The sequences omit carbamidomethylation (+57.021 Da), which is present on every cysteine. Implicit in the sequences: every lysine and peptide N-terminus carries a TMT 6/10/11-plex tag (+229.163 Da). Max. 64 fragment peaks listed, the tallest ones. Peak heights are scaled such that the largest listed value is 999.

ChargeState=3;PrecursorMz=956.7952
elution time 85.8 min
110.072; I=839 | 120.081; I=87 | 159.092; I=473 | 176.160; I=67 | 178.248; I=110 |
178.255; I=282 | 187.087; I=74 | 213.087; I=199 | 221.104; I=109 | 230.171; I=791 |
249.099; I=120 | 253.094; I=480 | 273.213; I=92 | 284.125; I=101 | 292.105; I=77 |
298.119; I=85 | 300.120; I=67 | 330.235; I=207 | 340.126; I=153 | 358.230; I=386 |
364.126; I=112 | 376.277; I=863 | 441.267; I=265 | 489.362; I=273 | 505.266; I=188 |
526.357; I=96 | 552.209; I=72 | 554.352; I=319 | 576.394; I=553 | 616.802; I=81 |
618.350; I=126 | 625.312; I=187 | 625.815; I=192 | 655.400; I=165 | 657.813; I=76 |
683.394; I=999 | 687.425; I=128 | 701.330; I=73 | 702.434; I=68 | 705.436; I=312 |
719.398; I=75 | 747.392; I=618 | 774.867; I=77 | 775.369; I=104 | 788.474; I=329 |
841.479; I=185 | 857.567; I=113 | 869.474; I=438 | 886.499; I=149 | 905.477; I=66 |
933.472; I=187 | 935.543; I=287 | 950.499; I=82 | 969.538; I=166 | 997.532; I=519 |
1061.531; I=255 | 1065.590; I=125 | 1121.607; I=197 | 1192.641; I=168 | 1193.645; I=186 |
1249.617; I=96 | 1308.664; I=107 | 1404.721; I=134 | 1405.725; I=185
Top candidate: QM(ox)LEWQHDSPDAGEFM(ox)ESLK
Estimated probability: 0.99
Next best: none close
Chemical formula: C119[13C]8H192N28[15N]2O41S2
Calculated monoisotopic mass: 2867.3512 Da
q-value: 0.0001
Protein's organism: Desulfitobacterium hafniense
Order not shown by the fragments: H7-M16
Fragment matches: {"110.072": "imm. H", "120.081": "imm. F", "159.092": "imm. W", "230.171": "tag ion", "284.125": "int(PDA)", "300.120": "int(DSP)", "330.235": "a1", "340.126": "int(HDS)", "358.230": "b1", "376.277": "y1", "441.267": "b2-64", "489.362": "y2", "505.266": "b2", "554.352": "b3-64", "576.394": "y3", "618.350": "b3", "683.394": "b4-64", "687.425": "y4-18", "705.436": "y4", "719.398": "a4", "747.392": "b4", "788.474": "y5-64", "869.474": "b5-64", "905.477": "a5", "933.472": "b5", "935.543": "y6-64", "997.532": "b6-64", "1061.531": "b6", "1121.607": "y8-64", "1192.641": "y9-64", "1193.645": "y9-64 M+1", "1249.617": "b8-64", "1404.721": "y11-64", "1405.725": "y11-64 M+1"}

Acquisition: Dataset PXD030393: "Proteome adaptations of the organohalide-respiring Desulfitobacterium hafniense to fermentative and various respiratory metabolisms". In terms of species, the sample is from Desulfitobacterium hafniense DCB-2. The sample: strain: DCB-2; material: cells; extract: OFF-Gel peptide fraction; fraction: 01. The sample was digested using trypsin. These are HCD spectra acquired on Orbitrap Fusion Lumos.